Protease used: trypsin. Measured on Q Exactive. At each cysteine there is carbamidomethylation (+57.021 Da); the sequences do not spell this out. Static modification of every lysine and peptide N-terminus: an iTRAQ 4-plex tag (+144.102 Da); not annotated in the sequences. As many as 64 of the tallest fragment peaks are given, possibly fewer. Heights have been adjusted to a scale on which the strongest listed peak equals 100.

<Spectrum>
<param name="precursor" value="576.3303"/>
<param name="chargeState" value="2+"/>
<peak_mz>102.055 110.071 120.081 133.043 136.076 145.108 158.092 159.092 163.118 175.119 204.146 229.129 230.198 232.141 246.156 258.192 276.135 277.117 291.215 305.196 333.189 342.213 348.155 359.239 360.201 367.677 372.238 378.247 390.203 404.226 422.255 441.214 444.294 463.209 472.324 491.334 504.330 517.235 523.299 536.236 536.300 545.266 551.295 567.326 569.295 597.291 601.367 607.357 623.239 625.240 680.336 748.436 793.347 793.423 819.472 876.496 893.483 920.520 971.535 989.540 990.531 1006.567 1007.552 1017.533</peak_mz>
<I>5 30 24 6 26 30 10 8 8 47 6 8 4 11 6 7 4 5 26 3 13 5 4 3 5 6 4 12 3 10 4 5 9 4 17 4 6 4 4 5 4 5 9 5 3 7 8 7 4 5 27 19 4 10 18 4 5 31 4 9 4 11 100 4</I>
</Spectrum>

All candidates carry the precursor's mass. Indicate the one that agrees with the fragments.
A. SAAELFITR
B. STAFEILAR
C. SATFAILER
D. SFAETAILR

(B)
Matched b and y fragment ions: 4 for A, 14 for B, 7 for C and 5 for D.

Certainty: secure
Peak annotations:
175.119: y1
246.156: y2
359.239: y3
472.324: y4
601.367: y5
748.436: y6
819.472: y7
920.520: y8
232.141: b1
333.189: b2
404.226: b3
551.295: b4
680.336: b5
793.423: b6
158.092: y1-NH3
229.129: y2-NH3
342.213: y3-NH3
204.146: a1
305.196: a2
523.299: a4
567.326: p-H2O++
277.117: internal-FE
348.155: internal-AFE
390.203: internal-FEI
102.055: imm E
120.081: imm F
145.108: cleaved tag